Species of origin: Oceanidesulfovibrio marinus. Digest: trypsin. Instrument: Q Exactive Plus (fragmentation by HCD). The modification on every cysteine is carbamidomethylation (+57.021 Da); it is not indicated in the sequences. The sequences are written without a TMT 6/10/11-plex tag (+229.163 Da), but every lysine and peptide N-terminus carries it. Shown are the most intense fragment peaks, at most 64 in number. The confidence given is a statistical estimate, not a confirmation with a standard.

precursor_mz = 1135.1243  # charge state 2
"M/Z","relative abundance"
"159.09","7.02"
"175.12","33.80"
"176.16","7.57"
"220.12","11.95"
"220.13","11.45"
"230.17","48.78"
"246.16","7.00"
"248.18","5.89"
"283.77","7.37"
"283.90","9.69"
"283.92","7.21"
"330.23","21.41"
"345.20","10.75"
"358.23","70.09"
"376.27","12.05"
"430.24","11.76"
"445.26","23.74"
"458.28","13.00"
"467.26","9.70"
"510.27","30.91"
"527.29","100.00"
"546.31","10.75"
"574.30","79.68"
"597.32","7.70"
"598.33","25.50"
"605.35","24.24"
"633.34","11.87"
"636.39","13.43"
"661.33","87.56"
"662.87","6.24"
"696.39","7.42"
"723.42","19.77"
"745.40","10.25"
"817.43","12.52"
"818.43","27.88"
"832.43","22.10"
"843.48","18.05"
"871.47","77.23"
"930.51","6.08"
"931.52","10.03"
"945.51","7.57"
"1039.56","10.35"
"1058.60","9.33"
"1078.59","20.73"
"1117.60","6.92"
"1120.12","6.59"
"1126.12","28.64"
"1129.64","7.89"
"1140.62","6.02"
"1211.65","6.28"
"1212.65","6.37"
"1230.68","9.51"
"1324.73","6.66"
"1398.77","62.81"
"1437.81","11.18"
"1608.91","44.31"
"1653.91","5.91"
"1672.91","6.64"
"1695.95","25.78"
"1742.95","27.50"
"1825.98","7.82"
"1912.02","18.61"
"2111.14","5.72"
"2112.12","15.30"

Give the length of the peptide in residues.
20 residues in total.

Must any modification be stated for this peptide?
Modifications to report: none.

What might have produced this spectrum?
QSESPLPATALLSFAPPSAR
Confidence in the match: 99%
Other candidates: none

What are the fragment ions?
175.12,y(1)
246.16,y(2)
430.24,y(4)
527.29,y(5)
598.33,y(6)
745.40,y(7)
832.43,y(8)
945.51,y(9)
1058.60,y(10)
1129.64,y(11)
1230.68,y(12)
1398.77,y(14)
1608.91,y(16)
1695.95,y(17)
1912.02,y(19)
358.23,b(1)
445.26,b(2)
574.30,b(3)
661.33,b(4)
871.47,b(6)
1039.56,b(8)
1140.62,b(9)
1211.65,b(10)
1324.73,b(11)
1437.81,b(12)
1742.95,b(15)
510.27,y(5)-NH3
1653.91,b(14)-H2O
330.23,a(1)
546.31,a(3)
633.34,a(4)
843.48,a(6)
1126.12,p-H2O++
230.17,tag ion
1212.65,b(10) iso1

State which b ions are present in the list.
b1, b2, b3, b4, b6, b8, b9, b10, b11, b12 and b15.

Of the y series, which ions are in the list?
y1, y2, y4, y5, y6, y7, y8, y9, y10, y11, y12, y14, y16, y17 and y19.

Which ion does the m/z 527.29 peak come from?
Assignment for m/z 527.29: y(5), i.e. the last 5 residues (PPSAR), charge 1+.

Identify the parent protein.
Cell division protein FtsX (DQK91_04040, A0A6P1ZL58), residues 113 to 132 (shared; other genes: 1).